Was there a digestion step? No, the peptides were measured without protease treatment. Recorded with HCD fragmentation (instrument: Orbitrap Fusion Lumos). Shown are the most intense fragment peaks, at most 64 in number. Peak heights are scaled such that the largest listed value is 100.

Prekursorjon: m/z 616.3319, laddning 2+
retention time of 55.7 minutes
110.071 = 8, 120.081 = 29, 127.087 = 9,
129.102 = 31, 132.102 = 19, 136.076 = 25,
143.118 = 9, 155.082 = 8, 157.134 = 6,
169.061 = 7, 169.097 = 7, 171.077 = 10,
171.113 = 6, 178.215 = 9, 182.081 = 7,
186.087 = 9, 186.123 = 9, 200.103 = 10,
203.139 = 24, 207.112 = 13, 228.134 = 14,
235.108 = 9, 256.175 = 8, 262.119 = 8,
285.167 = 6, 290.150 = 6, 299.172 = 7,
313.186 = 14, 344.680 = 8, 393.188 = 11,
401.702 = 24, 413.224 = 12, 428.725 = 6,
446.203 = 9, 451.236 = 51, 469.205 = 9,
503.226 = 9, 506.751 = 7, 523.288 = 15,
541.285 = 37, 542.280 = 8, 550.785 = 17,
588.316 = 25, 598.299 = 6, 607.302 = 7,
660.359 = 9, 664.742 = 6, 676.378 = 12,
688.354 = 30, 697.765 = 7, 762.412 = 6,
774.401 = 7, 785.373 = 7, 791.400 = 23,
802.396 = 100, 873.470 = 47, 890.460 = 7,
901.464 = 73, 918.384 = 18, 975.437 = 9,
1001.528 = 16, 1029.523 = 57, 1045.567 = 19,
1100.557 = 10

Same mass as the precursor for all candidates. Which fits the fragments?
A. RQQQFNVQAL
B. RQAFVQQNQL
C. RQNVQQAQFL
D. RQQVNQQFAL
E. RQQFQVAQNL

Option A: RQQQFNVQAL.

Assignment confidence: confident, 99%
Peak annotations: y1+ +L 132.10 | y2+ +A 203.14 | b2+ +RQ 285.17 | b3+ +Q 413.22 | b4+ +Q 541.29 | b5+ +F 688.35 | b5++ 344.68 | b6+ +N 802.40 | b6++ 401.70 | b7+ +V 901.46 | b7++ 451.24 | b8+ +Q 1029.52 | b9+ +A 1100.56 | b9++ 550.79 | y3-H2O+ 313.19 | b6-NH3+ 785.37 | b6-NH3++ 393.19 | b8-NH3++ 506.75 | a5+ 660.36 | a6+ 774.40 | a7+ 873.47 | a8+ 1001.53 | internal-QA 200.10 | internal-VQ 228.13 | internal-FN 262.12 | internal-VQA 299.17 | imm(F) 120.08